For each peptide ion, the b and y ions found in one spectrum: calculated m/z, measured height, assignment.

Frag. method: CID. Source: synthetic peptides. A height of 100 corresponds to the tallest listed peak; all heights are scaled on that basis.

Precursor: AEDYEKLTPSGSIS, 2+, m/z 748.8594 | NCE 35
[316.114,1] b3
[425.203,2] b7++
[479.177,2] b4
[547.272,80] y6
[591.306,1] y11++
[596.280,2] b11++
[608.220,5] b5
[639.796,14] b12++
[648.320,14] y7
[696.338,23] b13++
[713.341,1] y13++
[736.315,1] b6
[761.404,1] y8
[849.399,16] b7
[889.499,5] y9
[950.447,100] b8
[1018.542,3] y10
[1047.499,2] b9
[1134.531,3] b10
[1181.605,1] y11
[1191.553,3] b11
[1278.585,10] b12
[1296.632,2] y12

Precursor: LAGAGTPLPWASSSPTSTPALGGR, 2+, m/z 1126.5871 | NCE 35
[402.246,3] y4
[471.256,4] b6
[568.309,2] b7
[570.336,46] y6
[671.383,11] y7
[681.393,11] b8
[758.416,8] y8
[786.394,17] y16++
[842.936,1] y17++
[859.463,2] y9
[891.463,35] y18++
[941.987,9] y19++
[956.516,49] y10
[964.525,4] b10
[970.497,12] y20++
[1006.016,5] y21++
[1034.526,31] y22++
[1035.562,14] b11
[1043.548,18] y11
[1070.045,1] y23++
[1130.580,2] y12
[1209.626,3] b13
[1217.612,43] y13
[1288.649,28] y14
[1296.658,10] b14
[1474.729,3] y15
[1494.759,3] b16
[1571.781,100] y16
[1581.791,3] b17
[1682.838,13] b18
[1684.865,5] y17
[1781.918,35] y18
[1850.928,1] b20
[1964.012,5] b21

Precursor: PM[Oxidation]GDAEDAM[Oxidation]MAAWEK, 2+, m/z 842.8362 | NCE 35
[417.144,56] b4
[462.235,67] y3
[533.272,33] y4
[604.309,44] y5
[617.224,44] b6
[732.250,89] b7
[794.310,11] y14++
[803.288,44] b8
[882.385,44] y7
[953.422,100] y8
[1068.449,78] y9
[1081.364,11] b10
[1197.491,44] y10
[1223.438,44] b12
[1268.529,56] y11
[1409.517,11] b13
[1440.577,56] y13
[1538.560,22] b14

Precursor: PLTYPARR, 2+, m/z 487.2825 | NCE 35
[175.119,89] y1
[211.144,49] b2
[250.159,15] y4++
[312.192,53] b3
[331.220,32] y2
[382.214,69] y6++
[400.227,8] b7++
[402.257,9] y3
[438.756,67] y7++
[475.255,27] b4
[499.310,100] y4
[572.308,6] b5
[643.345,4] b6
[662.373,34] y5
[763.421,66] y6
[799.446,99] b7
[876.505,8] y7

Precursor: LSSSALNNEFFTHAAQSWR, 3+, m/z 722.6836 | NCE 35
[375.187,1] b4
[428.215,10] y7++
[446.225,5] b5
[448.230,2] y3
[478.738,3] y8++
[552.273,8] y9++
[559.309,4] b6
[576.289,3] y4
[625.807,12] y10++
[647.326,5] y5
[673.352,5] b7
[690.328,7] y11++
[718.363,1] y6
[747.350,17] y12++
[760.362,2] b14++
[795.881,3] b15++
[804.371,70] y13++
[855.422,2] y7
[860.913,99] y14++
[896.432,39] y15++
[939.948,30] y16++
[956.470,1] y8
[983.464,100] y17++
[1026.980,35] y18++

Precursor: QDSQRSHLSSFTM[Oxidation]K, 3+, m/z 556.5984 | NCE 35
[244.093,9] b2
[420.191,45] b7++
[476.733,73] b8++
[483.739,18] y8++
[520.249,36] b9++
[527.255,18] y9++
[542.264,36] y4
[605.306,9] y10++
[629.296,27] y5
[669.335,18] y11++
[702.317,9] b6
[712.851,82] y12++
[716.328,100] y6
[761.341,36] b13++
[770.365,45] y13++
[829.412,36] y7

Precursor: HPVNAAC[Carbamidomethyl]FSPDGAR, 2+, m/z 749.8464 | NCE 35
[235.119,33] b2
[303.178,57] y3
[334.187,2] b3
[448.230,1] b4
[455.198,1] y8++
[515.257,15] y5
[519.267,3] b5
[583.256,2] y11++
[590.305,4] b6
[602.289,15] y6
[627.272,1] b12++
[632.791,2] y12++
[681.317,96] y13++
[897.404,4] b8
[909.388,18] y8
[980.425,18] y9
[984.436,7] b9
[1051.463,12] y10
[1165.505,47] y11
[1196.515,21] b11
[1264.574,100] y12
[1324.574,2] b13
[1361.627,11] y13

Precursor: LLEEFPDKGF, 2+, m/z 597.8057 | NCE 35
[223.108,2] y2
[227.175,37] b2
[282.145,2] y5++
[351.203,1] y3
[356.218,44] b3
[420.200,3] y7++
[466.230,11] y4
[484.722,8] y8++
[485.261,75] b4
[486.755,16] b8++
[515.266,79] b9++
[541.264,33] y9++
[563.282,4] y5
[632.329,3] b5
[710.351,100] y6
[729.382,3] b6
[839.393,43] y7
[968.436,83] y8
[972.504,6] b8
[1029.525,70] b9
[1081.520,6] y9

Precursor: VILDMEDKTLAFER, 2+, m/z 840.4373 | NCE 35
[304.162,3] y2
[326.244,1] b3
[441.271,6] b4
[451.230,12] y3
[490.264,2] y8++
[522.267,19] y4
[523.265,4] b9++
[554.785,2] y9++
[572.311,3] b5
[620.306,34] y10++
[635.351,17] y5
[677.819,27] y11++
[701.354,4] b6
[734.361,100] y12++
[736.399,41] y6
[790.903,18] y13++
[816.381,14] b7
[864.494,49] y7
[944.476,4] b8
[979.521,33] y8
[1045.523,8] b9
[1108.563,33] y9
[1158.608,6] b10
[1229.645,5] b11
[1239.604,24] y10
[1354.631,21] y11
[1376.713,2] b12
[1467.715,18] y12
[1505.756,4] b13

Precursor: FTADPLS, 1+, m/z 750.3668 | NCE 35
[249.123,3] b2
[316.187,56] y3
[320.160,2] b3
[431.214,11] y4
[435.187,23] b4
[502.251,6] y5
[532.240,9] b5
[603.298,2] y6
[645.324,100] b6

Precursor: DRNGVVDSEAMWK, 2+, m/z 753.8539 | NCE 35
[272.135,2] b2
[333.192,20] y2
[386.178,2] b3
[443.200,2] b4
[464.233,8] y3
[486.723,2] b9++
[522.241,2] b10++
[535.270,23] y4
[542.268,5] b5
[561.268,2] y10++
[587.761,3] b11++
[641.337,21] b6
[664.312,6] y5
[680.801,7] b12++
[696.340,100] y12++
[756.363,6] b7
[843.396,4] b8
[866.371,8] y7
[965.440,8] y8
[972.438,19] b9
[1043.475,21] b10
[1064.508,2] y9
[1121.530,3] y10
[1174.516,59] b11
[1235.573,3] y11
[1360.595,19] b12

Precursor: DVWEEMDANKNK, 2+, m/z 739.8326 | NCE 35
[261.156,6] y2
[389.251,5] y3
[401.182,7] b3
[475.224,3] y8++
[503.294,7] y4
[530.225,12] b4
[539.745,4] y9++
[574.331,31] y5
[632.785,100] y10++
[659.267,13] b5
[682.319,27] y11++
[689.358,21] y6
[790.308,6] b6
[820.398,31] y7
[905.335,7] b7
[949.441,42] y8
[976.372,6] b8
[1078.483,32] y9
[1090.415,4] b9
[1218.510,2] b10
[1264.563,11] y10
[1332.552,5] b11